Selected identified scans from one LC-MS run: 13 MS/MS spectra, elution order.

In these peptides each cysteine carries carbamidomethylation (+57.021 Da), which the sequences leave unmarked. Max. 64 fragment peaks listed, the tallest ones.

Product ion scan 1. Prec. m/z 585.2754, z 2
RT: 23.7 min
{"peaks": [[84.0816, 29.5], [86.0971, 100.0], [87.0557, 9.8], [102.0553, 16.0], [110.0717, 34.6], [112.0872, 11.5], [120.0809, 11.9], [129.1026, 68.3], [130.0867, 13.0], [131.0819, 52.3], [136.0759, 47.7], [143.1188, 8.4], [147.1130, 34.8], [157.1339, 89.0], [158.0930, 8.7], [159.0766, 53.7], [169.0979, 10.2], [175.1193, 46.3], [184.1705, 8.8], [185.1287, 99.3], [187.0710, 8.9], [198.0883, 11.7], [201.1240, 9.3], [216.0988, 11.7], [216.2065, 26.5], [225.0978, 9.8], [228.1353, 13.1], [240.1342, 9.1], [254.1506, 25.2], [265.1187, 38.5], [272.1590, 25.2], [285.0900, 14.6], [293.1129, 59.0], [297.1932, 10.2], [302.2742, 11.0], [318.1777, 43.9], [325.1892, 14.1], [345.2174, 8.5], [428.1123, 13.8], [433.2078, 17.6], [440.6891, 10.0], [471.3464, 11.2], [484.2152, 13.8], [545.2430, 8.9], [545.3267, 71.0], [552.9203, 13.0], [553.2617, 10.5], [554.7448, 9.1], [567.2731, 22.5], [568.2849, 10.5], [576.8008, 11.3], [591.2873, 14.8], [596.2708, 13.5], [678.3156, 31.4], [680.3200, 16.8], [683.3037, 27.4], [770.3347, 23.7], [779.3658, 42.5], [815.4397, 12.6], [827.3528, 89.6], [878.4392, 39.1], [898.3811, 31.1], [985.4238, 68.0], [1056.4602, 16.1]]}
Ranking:
* LASAGSSYDGGGK 0.99
Molecular formula: C48H76N14O20
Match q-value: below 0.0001
Neutral mass: 1168.536 Da
Order not shown by the fragments: none
Fragment assignments: 147.1130 y1 +K, 318.1777 y4 +GGG, 433.2078 y5 +D, 596.2708 y6 +Y, 683.3037 y7 +S, 770.3347 y8 +S, 827.3528 y9 +G, 898.3811 y10 +A, 985.4238 y11 +S, 1056.4602 y12 +A, 185.1287 b2 +LA, 272.1590 b3 +S, 129.1026 y1-H2O, 130.0867 y1-NH3, 440.6891 y10-H2O^2+, 484.2152 y11-H2O^2+, 254.1506 b3-H2O, 325.1892 b4-H2O, 157.1339 a2, 131.0819 AS-CO internal, 159.0766 AS internal, 198.0883 SAG-H2O internal, 216.0988 SAG internal, 84.0816 imm. K-NH3, 86.0971 imm. L/I, 136.0759 imm. Y

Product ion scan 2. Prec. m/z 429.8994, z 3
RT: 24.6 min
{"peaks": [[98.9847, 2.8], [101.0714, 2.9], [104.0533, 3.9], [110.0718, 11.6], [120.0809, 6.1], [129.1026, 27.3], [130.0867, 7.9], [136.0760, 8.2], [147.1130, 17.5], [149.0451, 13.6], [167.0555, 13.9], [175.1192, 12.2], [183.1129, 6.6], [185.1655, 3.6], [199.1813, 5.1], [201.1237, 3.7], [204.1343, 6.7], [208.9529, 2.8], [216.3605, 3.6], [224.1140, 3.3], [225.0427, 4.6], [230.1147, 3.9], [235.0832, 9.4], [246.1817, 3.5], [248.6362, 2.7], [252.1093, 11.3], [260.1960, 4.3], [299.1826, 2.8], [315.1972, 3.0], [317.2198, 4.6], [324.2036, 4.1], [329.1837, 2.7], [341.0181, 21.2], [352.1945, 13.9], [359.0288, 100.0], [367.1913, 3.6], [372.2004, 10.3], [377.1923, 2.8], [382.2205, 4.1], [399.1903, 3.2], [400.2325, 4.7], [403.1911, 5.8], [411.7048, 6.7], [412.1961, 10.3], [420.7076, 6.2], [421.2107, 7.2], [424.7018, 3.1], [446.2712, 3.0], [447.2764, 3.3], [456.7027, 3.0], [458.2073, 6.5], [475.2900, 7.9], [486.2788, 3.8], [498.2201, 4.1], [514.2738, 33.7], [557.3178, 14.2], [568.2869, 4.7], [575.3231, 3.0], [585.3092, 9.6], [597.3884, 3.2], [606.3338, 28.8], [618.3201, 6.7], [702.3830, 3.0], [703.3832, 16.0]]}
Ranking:
* RAATNAPMSAAVK 0.99
Molecular formula: C53H94N18O17S
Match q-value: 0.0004
Neutral mass: 1286.676 Da
Order not shown by the fragments: R1-A3, S9-A10
Fragment assignments: 147.1130 y1 +K, 246.1817 y2 +V, 317.2198 y3 +A, 475.2900 y5 +SA, 606.3338 y6 +M, 703.3832 y7 +P, 352.1945 y7^2+, 299.1826 b3 +RAA, 400.2325 b4 +T, 514.2738 b5 +N, 585.3092 b6 +A, 129.1026 y1-H2O, 130.0867 y1-NH3, 382.2205 b4-H2O, 248.6362 b5-H2O^2+, 568.2869 b6-NH3, 486.2788 a5, 557.3178 a6, 230.1147 SAA internal, 329.1837 SAAV internal, 458.2073 PMSAA internal, 104.0533 imm. M

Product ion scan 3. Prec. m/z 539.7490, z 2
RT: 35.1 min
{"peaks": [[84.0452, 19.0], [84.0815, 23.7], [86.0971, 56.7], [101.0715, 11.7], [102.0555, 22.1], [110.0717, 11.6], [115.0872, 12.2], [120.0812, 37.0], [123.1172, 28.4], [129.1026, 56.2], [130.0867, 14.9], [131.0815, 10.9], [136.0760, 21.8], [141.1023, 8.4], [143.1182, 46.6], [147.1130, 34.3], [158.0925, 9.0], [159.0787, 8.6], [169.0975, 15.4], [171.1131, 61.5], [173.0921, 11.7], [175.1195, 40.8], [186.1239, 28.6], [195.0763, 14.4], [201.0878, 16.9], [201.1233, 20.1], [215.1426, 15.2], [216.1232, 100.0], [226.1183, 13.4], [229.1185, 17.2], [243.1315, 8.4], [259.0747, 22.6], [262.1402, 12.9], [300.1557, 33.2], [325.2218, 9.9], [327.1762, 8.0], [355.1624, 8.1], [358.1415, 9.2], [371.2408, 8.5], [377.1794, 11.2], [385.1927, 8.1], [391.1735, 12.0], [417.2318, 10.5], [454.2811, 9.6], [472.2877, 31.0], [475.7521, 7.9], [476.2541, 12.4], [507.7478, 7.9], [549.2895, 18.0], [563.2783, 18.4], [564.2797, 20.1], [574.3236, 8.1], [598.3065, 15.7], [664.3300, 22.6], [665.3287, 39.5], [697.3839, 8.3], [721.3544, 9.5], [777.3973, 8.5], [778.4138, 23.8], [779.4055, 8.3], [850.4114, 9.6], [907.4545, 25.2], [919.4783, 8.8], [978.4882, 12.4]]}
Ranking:
* [-17.0265]-QM[+15.9949]VM[+15.9949]EAQVK 0.90
Molecular formula: C44H75N11O16S2
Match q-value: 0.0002
Neutral mass: 1077.483 Da
Order not shown by the fragments: Q1-M2, E5-V8
Fragment assignments: 147.1130 y1 +K, 574.3236 y5, 721.3544 y6 +M[+15.9949], 259.0747 b2 +[-17.0265]-QM[+15.9949], 358.1415 b3 +V, 129.1026 y1-H2O, 130.0867 y1-NH3, 195.0763 b2-CH4SO, 84.0452 a1, 507.7478 precursor-CH4SO^2+, 84.0815 imm. K-NH3, 101.0715 imm. Q, 102.0555 imm. E

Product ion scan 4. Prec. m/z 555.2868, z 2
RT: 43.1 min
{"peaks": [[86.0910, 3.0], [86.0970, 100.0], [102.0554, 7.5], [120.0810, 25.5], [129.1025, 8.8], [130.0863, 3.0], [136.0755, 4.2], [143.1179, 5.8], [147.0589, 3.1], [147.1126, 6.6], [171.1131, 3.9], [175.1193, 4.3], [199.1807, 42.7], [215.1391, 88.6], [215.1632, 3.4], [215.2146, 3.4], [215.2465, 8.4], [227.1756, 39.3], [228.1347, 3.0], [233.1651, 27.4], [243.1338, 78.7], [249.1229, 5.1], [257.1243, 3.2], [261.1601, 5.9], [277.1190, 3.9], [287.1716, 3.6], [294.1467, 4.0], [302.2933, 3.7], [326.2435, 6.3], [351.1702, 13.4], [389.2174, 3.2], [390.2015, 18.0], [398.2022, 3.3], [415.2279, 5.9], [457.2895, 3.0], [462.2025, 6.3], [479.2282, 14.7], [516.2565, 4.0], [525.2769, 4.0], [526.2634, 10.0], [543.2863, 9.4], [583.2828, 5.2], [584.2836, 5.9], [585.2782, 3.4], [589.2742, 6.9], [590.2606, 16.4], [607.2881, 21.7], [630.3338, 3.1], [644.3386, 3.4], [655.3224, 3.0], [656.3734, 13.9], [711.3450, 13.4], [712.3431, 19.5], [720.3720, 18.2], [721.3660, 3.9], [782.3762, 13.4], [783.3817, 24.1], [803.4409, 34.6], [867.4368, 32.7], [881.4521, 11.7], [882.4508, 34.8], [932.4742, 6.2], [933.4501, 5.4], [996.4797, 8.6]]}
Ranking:
* LEFIQQGM[+15.9949]K 0.99
Molecular formula: C49H80N12O15S
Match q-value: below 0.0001
Neutral mass: 1108.559 Da
Order not shown by the fragments: none
Fragment assignments: 147.1126 y1 +K, 294.1467 y2 +M[+15.9949], 351.1702 y3 +G, 479.2282 y4 +Q, 607.2881 y5 +Q, 720.3720 y6 +I, 867.4368 y7 +F, 996.4797 y8 +E, 243.1338 b2 +LE, 390.2015 b3 +F, 129.1025 y1-H2O, 130.0863 y1-NH3, 277.1190 y2-NH3, 287.1716 y3-CH4SO, 415.2279 y4-CH4SO, 462.2025 y4-NH3, 543.2863 y5-CH4SO, 590.2606 y5-NH3, 656.3734 y6-CH4SO, 803.4409 y7-CH4SO, 215.1391 a2, 233.1651 FI-CO internal, 257.1243 QQ internal, 261.1601 FI internal, 389.2174 FIQ internal, 86.0970 imm. L/I, 102.0554 imm. E, 120.0810 imm. F
Likely co-fragmented peptide: LIVAGASAYSR/2 at m/z 554.31, with 175.1193 y1, 227.1756 b2, 326.2435 b3, 583.2828 y5, 711.3450 y7, 782.3762 y8, 881.4521 y9

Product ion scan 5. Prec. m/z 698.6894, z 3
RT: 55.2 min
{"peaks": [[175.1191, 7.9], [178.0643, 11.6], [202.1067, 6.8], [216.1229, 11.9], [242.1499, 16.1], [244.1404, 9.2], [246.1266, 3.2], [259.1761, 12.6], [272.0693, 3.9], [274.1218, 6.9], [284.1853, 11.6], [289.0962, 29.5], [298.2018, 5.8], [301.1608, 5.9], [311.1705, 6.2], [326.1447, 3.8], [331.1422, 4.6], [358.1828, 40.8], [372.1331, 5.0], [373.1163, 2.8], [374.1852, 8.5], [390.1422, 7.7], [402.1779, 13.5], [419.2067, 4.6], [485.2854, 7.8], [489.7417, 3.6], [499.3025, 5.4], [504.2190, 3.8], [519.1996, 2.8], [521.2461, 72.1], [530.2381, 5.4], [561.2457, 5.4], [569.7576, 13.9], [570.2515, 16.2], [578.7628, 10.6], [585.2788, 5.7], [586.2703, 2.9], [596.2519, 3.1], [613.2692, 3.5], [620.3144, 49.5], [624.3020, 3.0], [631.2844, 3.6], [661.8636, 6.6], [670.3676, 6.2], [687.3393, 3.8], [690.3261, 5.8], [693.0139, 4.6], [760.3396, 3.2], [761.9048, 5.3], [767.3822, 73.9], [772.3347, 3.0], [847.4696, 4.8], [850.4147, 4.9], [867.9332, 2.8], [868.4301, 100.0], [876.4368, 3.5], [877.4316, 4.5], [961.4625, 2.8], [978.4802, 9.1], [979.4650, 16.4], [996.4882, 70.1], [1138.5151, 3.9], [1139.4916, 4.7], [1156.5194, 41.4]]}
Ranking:
* WRNDAEVGYRPEFLVSR 0.90
Molecular formula: C94H140N28O27
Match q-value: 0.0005
Neutral mass: 2093.046 Da
Order not shown by the fragments: W1-R2, N3-D4, A5-E6, V7-R10, P11-S16
Fragment assignments: 175.1191 y1 +R, 847.4696 y7, 661.8636 y11^2+, 761.9048 y13^2+ +AE, 876.4368 y15^2+ +ND, 772.3347 b6, 624.3020 b10^2+, 244.1404 y2-H2O, 867.9332 y15-NH3^2+, 693.0139 precursor-NH3^3+

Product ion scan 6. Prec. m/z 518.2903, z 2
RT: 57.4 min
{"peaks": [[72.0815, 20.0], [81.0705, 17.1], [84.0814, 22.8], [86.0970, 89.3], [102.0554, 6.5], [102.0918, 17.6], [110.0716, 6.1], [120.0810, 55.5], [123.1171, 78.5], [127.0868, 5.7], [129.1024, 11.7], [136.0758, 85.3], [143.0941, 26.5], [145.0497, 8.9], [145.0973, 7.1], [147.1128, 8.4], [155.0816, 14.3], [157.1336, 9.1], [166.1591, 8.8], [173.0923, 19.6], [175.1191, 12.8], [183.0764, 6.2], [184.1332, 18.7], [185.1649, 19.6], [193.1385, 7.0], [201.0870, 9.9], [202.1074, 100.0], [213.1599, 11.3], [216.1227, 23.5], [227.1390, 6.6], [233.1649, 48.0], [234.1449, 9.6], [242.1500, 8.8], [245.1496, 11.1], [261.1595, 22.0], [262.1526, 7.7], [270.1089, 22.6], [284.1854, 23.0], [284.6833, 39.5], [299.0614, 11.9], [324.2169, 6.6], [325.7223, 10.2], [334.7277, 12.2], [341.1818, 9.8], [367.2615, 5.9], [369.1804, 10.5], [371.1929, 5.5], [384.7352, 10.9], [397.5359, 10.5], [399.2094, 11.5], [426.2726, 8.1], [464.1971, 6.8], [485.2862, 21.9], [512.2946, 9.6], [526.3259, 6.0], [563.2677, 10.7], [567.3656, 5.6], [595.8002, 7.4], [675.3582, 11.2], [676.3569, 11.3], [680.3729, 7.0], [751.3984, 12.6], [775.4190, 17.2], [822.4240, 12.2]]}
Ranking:
* FIVIVDDSK 0.99
Molecular formula: C48H78N10O15
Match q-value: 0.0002
Neutral mass: 1034.566 Da
Order not shown by the fragments: F1-I2
Fragment assignments: 147.1128 y1 +K, 234.1449 y2 +S, 464.1971 y4 +DD, 563.2677 y5 +V, 676.3569 y6 +I, 775.4190 y7 +V, 261.1595 b2 +FI, 129.1024 y1-H2O, 233.1649 a2, 72.0815 imm. V, 84.0814 imm. K-NH3, 86.0970 imm. L/I, 120.0810 imm. F

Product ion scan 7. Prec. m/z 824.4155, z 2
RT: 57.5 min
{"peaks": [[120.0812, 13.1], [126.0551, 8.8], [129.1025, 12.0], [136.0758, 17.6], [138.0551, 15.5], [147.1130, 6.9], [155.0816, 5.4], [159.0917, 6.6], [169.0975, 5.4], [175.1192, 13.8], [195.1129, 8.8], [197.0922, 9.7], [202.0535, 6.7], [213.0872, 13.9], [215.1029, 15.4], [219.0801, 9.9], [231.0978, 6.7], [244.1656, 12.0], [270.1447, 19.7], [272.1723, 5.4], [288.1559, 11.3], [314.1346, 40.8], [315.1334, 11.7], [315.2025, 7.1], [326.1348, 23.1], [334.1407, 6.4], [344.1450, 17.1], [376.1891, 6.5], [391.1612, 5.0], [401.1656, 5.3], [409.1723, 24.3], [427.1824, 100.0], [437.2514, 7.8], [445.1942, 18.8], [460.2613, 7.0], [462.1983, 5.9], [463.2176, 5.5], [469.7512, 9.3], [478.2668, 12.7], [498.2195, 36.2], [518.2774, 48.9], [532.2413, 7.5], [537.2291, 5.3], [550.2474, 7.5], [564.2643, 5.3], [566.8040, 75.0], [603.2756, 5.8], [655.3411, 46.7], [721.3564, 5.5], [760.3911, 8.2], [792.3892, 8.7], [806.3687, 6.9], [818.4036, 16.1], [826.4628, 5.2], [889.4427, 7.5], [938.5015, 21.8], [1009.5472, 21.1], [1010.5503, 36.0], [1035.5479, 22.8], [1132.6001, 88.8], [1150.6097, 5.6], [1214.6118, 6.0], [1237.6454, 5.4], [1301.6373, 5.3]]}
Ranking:
* [+42.0106]-ATETAPPPSVPGADAPK 0.99
Molecular formula: C72H114N18O26
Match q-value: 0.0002
Neutral mass: 1646.816 Da
Order not shown by the fragments: A1-T2, P8-V10, P11-D14
Fragment assignments: 147.1130 y1 +K, 244.1656 y2 +P, 315.2025 y3 +A, 655.3411 y7, 938.5015 y10 +PSV, 469.7512 y10^2+, 1035.5479 y11 +P, 518.2774 y11^2+, 1132.6001 y12 +P, 566.8040 y12^2+, 215.1029 b2 +[+42.0106]-AT, 344.1450 b3 +E, 445.1942 b4 +T, 129.1025 y1-H2O, 197.0922 b2-H2O, 326.1348 b3-H2O, 427.1824 b4-H2O, 498.2195 b5-H2O, 155.0816 PG internal, 169.0975 AP internal, 195.1129 PP internal, 213.0872 TE-H2O internal, 231.0978 TE internal, 270.1447 TAP internal, 478.2668 PPPSV internal

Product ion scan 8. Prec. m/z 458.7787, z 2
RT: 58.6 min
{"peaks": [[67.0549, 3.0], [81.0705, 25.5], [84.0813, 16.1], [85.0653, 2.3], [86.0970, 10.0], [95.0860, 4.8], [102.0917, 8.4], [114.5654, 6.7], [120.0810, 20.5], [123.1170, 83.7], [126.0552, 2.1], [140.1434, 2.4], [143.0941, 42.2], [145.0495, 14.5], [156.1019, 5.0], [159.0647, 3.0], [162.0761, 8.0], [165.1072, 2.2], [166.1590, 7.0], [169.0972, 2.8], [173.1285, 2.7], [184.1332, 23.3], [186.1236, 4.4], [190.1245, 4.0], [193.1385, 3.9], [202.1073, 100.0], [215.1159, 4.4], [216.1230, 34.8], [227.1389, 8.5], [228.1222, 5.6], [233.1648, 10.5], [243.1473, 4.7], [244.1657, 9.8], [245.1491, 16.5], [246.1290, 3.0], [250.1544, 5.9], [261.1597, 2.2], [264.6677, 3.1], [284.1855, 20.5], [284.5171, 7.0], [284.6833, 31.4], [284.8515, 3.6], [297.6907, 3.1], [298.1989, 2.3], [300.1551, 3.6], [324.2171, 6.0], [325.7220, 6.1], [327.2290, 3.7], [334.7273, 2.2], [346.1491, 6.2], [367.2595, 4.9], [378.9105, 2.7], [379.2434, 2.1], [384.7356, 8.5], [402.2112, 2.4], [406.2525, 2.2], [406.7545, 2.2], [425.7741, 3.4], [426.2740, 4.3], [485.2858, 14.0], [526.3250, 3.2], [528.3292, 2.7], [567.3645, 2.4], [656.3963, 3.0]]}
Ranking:
* FLAEVLPK 0.85
* none of these 0.15
Molecular formula: C45H73N9O11
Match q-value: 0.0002
Neutral mass: 915.543 Da
Order not shown by the fragments: F1-L2, A3-L6, P7-K8
Fragment assignments: 244.1657 y2 +PK, 656.3963 y6, 261.1597 b2 +FL, 227.1389 y2-NH3, 243.1473 b2-H2O, 233.1648 a2, 84.0813 imm. K-NH3, 86.0970 imm. L/I, 120.0810 imm. F

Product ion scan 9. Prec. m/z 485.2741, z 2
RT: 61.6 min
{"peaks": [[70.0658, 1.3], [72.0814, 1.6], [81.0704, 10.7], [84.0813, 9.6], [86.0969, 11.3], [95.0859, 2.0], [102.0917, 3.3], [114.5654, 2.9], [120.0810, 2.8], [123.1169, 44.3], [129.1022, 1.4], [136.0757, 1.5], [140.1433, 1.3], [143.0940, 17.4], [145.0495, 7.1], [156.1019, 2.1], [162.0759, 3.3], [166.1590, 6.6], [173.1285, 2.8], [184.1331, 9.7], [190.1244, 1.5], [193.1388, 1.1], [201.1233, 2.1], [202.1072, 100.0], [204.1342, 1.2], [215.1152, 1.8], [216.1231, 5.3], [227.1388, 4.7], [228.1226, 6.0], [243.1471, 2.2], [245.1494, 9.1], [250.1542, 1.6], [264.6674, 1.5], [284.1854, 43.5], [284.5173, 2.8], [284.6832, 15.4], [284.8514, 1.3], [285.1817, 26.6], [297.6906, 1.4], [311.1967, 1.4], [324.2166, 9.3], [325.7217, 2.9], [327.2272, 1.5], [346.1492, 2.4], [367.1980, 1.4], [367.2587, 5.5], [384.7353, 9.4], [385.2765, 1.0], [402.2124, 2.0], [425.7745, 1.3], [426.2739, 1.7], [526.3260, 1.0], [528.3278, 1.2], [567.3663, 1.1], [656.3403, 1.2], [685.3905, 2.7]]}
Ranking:
* LSLAFAYGK 0.90
Molecular formula: C47H72N10O12
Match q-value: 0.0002
Neutral mass: 968.534 Da
Order not shown by the fragments: L1-S2, A4-A6, G8-K9
Fragment assignments: 204.1342 y2 +GK, 367.1980 y3 +Y, 656.3403 y6 +AFA, 201.1233 b2 +LS, 129.1022 y1-H2O, 173.1285 a2, 84.0813 imm. K-NH3, 86.0969 imm. L/I, 120.0810 imm. F, 136.0757 imm. Y

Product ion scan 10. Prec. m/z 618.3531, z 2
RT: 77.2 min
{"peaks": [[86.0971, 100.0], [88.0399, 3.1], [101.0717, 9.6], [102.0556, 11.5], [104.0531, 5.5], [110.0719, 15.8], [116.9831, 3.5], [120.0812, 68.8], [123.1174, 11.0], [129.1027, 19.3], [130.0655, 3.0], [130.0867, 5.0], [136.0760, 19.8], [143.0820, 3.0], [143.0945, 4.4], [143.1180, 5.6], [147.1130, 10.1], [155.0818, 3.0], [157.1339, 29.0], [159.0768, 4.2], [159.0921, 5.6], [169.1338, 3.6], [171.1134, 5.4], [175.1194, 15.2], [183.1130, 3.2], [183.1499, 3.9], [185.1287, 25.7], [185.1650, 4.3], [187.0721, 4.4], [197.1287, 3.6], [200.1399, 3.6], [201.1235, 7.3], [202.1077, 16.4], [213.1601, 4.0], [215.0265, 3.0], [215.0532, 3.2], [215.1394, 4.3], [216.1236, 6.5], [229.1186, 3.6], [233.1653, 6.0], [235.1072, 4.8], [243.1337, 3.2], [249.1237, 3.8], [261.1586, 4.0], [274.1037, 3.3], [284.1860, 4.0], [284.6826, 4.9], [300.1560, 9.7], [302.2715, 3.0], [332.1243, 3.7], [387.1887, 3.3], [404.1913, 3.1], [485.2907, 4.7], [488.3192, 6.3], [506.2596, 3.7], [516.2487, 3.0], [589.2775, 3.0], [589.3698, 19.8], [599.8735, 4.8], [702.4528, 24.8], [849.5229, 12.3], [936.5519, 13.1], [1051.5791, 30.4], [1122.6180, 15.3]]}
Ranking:
* IADSFLTTLVR 0.99
Molecular formula: C56H94N14O17
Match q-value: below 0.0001
Neutral mass: 1234.692 Da
Order not shown by the fragments: T8-V10
Fragment assignments: 175.1194 y1 +R, 488.3192 y4 +TLV, 589.3698 y5 +T, 702.4528 y6 +L, 849.5229 y7 +F, 936.5519 y8 +S, 1051.5791 y9 +D, 1122.6180 y10 +A, 185.1287 b2 +IA, 300.1560 b3 +D, 387.1887 b4 +S, 516.2487 b5-H2O, 157.1339 a2, 159.0768 AD-CO internal, 185.1650 LV-CO internal, 187.0721 AD internal, 197.1287 LT-H2O internal, 213.1601 LV internal, 215.1394 LT internal, 233.1653 FL-CO internal, 235.1072 SF internal, 261.1586 FL internal, 274.1037 ADS internal, 86.0971 imm. L/I, 88.0399 imm. D, 120.0812 imm. F

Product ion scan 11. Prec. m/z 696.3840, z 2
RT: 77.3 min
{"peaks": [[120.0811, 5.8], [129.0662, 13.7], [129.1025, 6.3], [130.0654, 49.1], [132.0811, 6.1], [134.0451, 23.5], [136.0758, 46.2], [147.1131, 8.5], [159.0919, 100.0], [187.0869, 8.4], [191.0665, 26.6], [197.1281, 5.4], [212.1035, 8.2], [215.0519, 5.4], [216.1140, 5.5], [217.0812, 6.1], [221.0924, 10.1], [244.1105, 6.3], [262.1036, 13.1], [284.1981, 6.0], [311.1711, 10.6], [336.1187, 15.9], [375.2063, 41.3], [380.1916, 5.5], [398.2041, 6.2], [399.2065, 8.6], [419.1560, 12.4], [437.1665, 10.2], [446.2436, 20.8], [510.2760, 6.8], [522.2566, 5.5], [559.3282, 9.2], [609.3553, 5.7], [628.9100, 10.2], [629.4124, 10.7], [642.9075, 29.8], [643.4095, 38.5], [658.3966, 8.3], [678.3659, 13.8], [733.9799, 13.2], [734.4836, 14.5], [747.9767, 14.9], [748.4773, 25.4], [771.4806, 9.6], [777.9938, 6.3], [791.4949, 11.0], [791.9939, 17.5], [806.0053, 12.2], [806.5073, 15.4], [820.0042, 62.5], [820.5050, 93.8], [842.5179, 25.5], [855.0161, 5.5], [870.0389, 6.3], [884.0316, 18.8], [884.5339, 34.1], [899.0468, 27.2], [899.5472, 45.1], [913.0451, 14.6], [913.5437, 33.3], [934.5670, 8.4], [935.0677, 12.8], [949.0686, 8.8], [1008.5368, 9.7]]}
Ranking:
* YGDTIALVIAPMK 0.99
Molecular formula: C64H106N14O18S
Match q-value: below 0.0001
Neutral mass: 1390.753 Da
Order not shown by the fragments: Y1-G2, P11-M12
Fragment assignments: 147.1131 y1 +K, 375.2063 y3 +PM, 446.2436 y4 +A, 559.3282 y5 +I, 658.3966 y6 +V, 771.4806 y7 +L, 842.5179 y8 +A, 221.0924 b2 +YG, 336.1187 b3 +D, 437.1665 b4 +T, 129.1025 y1-H2O, 419.1560 b4-H2O, 136.0758 imm. Y

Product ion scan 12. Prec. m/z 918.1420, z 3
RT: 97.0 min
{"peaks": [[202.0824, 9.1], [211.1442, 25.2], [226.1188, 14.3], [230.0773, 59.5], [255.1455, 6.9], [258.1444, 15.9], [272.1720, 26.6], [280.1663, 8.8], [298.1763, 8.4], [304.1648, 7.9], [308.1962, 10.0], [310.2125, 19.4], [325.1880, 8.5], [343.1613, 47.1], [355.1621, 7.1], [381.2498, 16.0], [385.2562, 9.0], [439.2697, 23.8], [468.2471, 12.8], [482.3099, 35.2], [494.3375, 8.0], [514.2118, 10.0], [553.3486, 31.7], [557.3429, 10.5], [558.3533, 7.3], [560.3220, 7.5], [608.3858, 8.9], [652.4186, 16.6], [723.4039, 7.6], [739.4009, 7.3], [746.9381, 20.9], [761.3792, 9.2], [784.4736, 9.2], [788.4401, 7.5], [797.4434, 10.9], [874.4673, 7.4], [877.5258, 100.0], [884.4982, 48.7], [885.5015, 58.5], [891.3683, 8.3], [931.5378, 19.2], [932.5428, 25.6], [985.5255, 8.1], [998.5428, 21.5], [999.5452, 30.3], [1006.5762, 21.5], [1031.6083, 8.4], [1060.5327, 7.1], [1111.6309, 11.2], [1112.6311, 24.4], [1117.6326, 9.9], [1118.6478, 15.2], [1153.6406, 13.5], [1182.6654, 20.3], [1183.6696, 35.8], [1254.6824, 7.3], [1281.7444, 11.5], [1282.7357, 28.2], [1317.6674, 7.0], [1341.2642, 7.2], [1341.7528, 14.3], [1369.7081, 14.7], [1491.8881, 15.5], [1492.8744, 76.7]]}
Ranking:
* STPSIISALDPDSVDTFEPQVAPLPR 0.90
Molecular formula: C122H194N30O42
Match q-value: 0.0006
Neutral mass: 2751.404 Da
Order not shown by the fragments: S1-D10, P11-V14, P19-Q20, P25-R26
Fragment assignments: 272.1720 y2 +PR, 385.2562 y3 +L, 482.3099 y4 +P, 553.3486 y5 +A, 652.4186 y6 +V, 877.5258 y8 +PQ, 439.2697 y8^2+, 1006.5762 y9 +E, 1153.6406 y10 +F, 1254.6824 y11 +T, 1369.7081 y12 +D, 985.5255 b10, 255.1455 y2-NH3, 355.1621 b4-H2O, 468.2471 b5-H2O, 739.4009 b8-H2O, 258.1444 a3, 280.1663 PSI-H2O internal, 298.1763 PSI internal, 308.1962 PLP internal, 325.1880 PQV internal, 381.2498 VAPL internal
Likely co-fragmented peptide: NDIPIVALNPGGILNWK/2 at m/z 917.52, with 230.0773 b2, 343.1613 b3, 560.3220 y4, 723.4039 b7, 884.4982 y8, 998.5428 y9, 1111.6309 y10, 1182.6654 y11

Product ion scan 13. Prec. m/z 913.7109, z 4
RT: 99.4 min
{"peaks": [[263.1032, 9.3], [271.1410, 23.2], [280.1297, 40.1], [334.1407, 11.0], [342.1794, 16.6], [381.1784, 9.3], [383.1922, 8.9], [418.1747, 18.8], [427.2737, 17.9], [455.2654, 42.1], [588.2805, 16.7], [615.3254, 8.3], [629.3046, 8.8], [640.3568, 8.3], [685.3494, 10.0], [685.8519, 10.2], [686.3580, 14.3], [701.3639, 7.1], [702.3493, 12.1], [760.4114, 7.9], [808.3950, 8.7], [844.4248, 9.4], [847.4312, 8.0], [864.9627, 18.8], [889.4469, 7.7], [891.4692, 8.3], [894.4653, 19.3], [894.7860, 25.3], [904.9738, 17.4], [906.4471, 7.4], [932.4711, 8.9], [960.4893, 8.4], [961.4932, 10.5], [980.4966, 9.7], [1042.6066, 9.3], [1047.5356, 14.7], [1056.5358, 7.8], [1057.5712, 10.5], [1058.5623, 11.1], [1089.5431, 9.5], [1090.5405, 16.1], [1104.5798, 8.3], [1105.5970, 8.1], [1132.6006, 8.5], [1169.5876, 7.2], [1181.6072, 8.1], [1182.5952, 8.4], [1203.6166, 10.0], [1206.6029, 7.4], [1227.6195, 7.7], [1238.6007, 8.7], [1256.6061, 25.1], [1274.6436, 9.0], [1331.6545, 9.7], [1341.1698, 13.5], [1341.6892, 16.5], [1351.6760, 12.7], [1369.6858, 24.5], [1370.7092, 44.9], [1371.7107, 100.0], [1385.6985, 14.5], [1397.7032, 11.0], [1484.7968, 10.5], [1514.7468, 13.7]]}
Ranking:
* AAQM[+15.9949]GILALMVHEELNNKPYVINDLVGASYTFN 0.90
Molecular formula: C163H255N41O50S2
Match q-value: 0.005
Neutral mass: 3650.814 Da
Order not shown by the fragments: A1-Q3, G5-I6, A8-D24, V26-Y30, F32-N33
Fragment assignments: 280.1297 y2 +FN, 381.1784 y3 +T, 271.1410 b3 +AAQ, 418.1747 b4 +M[+15.9949], 588.2805 b6 +GI, 701.3639 b7 +L, 1341.1698 b24^2+, 894.4653 b24^3+, 1397.7032 b25^2+ +L, 263.1032 y2-NH3, 1274.6436 b23-H2O^2+

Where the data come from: Species: Ectocarpus siliculosus. Recorded for this sample: strain: Ec32; material: histones from isolated nuclei; extract: acid-extracted histones, SDS-PAGE gel band, protease digest. Proteolysis was carried out with trypsin. The spectra come from Q Exactive HF-X, and fragmentation was by HCD.